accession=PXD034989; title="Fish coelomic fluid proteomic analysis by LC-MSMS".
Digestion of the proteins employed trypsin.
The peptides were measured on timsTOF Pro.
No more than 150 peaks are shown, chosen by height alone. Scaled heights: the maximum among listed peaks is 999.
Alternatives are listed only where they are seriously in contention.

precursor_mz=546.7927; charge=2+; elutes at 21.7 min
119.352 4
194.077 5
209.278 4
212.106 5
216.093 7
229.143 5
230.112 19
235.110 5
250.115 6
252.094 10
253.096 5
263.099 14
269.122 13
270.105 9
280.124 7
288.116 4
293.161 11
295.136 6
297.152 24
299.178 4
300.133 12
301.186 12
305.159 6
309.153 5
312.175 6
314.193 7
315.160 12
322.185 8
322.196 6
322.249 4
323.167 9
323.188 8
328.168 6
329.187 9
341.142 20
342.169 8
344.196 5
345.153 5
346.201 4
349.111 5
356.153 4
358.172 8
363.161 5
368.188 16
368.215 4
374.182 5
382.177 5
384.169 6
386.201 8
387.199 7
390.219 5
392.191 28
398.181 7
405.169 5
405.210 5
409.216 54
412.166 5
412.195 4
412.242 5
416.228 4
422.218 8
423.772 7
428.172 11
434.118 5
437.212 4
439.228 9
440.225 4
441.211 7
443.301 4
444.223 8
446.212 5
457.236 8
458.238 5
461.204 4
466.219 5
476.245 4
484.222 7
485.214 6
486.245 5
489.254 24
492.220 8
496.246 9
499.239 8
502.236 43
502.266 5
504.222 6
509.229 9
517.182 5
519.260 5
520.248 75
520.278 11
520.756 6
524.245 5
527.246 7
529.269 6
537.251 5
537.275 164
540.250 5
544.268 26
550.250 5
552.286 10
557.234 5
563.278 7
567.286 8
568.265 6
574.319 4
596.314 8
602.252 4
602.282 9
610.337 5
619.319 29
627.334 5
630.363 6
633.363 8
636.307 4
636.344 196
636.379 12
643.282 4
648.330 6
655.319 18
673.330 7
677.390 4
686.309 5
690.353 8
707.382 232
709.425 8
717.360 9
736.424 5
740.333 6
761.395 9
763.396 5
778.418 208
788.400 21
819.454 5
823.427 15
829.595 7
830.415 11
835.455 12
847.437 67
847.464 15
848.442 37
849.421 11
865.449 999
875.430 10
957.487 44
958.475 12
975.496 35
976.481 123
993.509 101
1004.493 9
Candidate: VQSAAVQSFR, 0.99
Modifications: none
Elemental formula: C47H77N15O15
Calculated mass: 1091.5724 Da
Explained intensity: 72%
Backbone bonds with an ion: 8 of 9
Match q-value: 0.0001
Residues the ladder does not order: F9-R10
Peak identities: 230.112 SAA internal; 297.152 b3-H2O; 305.159 y2-NH3; 322.185 y2; 358.172 QSAA internal; 368.188 b4-H2O; 386.201 b4; 392.191 y3-NH3; 409.216 y3; 439.228 b5-H2O; 457.236 b5; 458.238 b5 13C; 519.260 y4-H2O; 520.248 y4-NH3; 537.275 y4; 619.319 y5-NH3; 636.344 y5; 690.353 y6-NH3; 707.382 y6; 761.395 y7-NH3; 778.418 y7; 847.437 y8-H2O; 848.442 y8-H2O 13C; 865.449 y8; 975.496 y9-H2O; 976.481 y9-NH3; 993.509 y9